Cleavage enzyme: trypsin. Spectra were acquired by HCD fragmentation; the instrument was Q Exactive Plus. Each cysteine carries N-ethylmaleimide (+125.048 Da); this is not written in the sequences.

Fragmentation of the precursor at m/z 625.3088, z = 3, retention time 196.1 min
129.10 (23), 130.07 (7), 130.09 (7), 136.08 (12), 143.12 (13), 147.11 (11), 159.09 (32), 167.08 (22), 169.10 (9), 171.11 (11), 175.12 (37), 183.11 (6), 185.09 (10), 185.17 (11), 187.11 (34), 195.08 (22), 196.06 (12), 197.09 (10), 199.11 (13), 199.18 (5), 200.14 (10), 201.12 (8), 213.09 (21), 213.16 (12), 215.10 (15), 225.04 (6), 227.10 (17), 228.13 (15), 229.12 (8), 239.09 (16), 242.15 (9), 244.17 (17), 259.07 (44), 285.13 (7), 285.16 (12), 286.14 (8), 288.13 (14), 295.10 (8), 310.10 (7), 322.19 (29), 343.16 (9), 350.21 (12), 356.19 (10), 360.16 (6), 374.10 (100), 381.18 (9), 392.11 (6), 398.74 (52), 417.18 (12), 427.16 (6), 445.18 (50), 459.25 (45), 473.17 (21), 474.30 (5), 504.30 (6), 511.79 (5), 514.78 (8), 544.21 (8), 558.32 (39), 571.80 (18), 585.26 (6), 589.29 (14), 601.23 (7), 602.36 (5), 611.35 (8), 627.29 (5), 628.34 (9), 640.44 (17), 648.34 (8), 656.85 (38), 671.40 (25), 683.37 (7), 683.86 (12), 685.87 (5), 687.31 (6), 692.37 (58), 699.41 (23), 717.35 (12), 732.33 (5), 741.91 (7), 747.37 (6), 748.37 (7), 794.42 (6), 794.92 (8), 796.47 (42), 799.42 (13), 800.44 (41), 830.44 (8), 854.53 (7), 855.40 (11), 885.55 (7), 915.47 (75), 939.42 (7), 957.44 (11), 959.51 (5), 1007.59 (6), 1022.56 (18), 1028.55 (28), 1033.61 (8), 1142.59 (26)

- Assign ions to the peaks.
  143.12  internal VA-28
171.11  internal VA
175.12  y1
185.17  internal IV-28
187.11  internal DV-28
200.14  internal LN-28
201.12  internal LD-28
213.09  b2-64
213.16  internal IV
215.10  internal DV
228.13  internal LN
229.12  internal LD
242.15  internal AGL
259.07  b2-18
285.13  internal HF
285.16  internal GLN
286.14  internal DVA
322.19  y2
343.16  internal NLD
356.19  internal AGLN
374.10  b3-18
392.11  b3
459.25  y3
473.17  b4-18
514.78  y8^2
544.21  b5-18
558.32  y4
571.80  y9^2
601.23  b6-18
628.34  y10^2
648.34  y11-17^2
656.85  y11^2
671.40  y5
683.37  y12-18^2
683.86  y12-17^2
692.37  y12^2
732.33  b7
741.91  y13^2
799.42  y14^2
800.44  y6
915.47  y7
1028.55  y8
1142.59  y9

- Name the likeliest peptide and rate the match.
  * EM[Oxidation]DVAGLNLDEIVHFR: 0.99

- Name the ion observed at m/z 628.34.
  m/z: 628.34 | Ion: y10^2 | Description: the last 10 residues (LNLDEIVHFR), charge 2+

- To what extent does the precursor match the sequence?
  We calculate m/z 625.3086, so the error is +0.3 ppm.

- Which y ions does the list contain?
  y1, y2, y3, y4, y5, y6, y7, y8, y9, y10, y11, y12, y13 and y14.

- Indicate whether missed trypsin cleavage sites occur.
  None were missed.